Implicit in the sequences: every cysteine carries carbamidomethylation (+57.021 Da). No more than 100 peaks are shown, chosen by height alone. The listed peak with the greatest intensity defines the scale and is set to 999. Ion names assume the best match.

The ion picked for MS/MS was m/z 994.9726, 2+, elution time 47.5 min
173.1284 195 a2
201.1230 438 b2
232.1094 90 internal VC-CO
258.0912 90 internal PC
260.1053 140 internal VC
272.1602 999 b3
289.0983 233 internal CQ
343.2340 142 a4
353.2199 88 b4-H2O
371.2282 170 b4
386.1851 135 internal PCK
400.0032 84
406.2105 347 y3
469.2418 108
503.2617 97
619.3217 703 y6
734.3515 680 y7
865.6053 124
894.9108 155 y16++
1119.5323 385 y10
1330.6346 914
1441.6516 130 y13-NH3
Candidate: SLAVCQPNPCKN(deam)GGVCVK, probability 90%
Mods: deamidation on N12
Molecular formula: C81H137N25O27S3
Precursor mass error: +1.4 ppm
Intensity explained: 79%
Protein match: trypsin (habp2, A0A1S3N3C0)
Species: Salmo salar

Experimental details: Taxon: Salmo salar. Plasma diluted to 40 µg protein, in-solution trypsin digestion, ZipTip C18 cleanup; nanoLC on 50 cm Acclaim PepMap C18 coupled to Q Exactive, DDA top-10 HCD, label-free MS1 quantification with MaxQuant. The sample: material: blood plasma. Proteolysis: trypsin. The measurements were made on Q Exactive.